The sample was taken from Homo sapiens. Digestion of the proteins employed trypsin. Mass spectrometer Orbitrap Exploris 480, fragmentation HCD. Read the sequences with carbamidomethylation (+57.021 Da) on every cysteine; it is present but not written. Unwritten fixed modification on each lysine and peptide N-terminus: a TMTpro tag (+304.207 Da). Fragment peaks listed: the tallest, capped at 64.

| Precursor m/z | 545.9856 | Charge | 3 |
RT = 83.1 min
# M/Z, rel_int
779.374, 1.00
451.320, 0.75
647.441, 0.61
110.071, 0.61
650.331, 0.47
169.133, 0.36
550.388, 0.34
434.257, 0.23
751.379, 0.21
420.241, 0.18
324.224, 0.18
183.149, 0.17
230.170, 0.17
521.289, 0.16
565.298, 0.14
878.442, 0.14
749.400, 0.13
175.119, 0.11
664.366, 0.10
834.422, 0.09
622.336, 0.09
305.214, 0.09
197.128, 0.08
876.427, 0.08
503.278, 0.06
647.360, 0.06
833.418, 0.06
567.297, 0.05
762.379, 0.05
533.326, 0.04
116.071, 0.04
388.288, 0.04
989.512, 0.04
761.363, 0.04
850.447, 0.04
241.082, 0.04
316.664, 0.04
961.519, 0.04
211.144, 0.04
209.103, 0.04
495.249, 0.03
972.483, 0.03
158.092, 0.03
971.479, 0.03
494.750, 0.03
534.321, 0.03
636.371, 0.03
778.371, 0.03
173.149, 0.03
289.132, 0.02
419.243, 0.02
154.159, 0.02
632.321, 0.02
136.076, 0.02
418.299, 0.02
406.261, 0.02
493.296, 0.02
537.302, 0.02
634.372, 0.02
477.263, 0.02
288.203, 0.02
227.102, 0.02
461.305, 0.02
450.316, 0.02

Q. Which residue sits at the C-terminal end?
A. Lysine (K).

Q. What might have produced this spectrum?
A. DTEEPLPVK
Posterior probability: 99%
Other candidates: n/a

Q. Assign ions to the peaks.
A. [(169.133, "int. PV-CO"), (183.149, "int. PL-CO"), (197.128, "int. PV"), (211.144, "int. PL"), (227.102, "int. EP"), (305.214, "intact tag"), (324.224, "y3++"), (420.241, "b1"), (451.320, "y1"), (493.296, "a2"), (503.278, "b2-H2O"), (521.289, "b2"), (550.388, "y2"), (622.336, "a3"), (632.321, "b3-H2O"), (647.441, "y3"), (650.331, "b3"), (751.379, "a4"), (761.363, "b4-H2O"), (779.374, "b4"), (876.427, "b5"), (961.519, "a6"), (989.512, "b6")]
Probably co-isolated: EMVHADVELMR (3+, m/z 545.28): y1 175.119, y3 419.243, b2 565.298, b3 664.366, y6 762.379, y7 833.418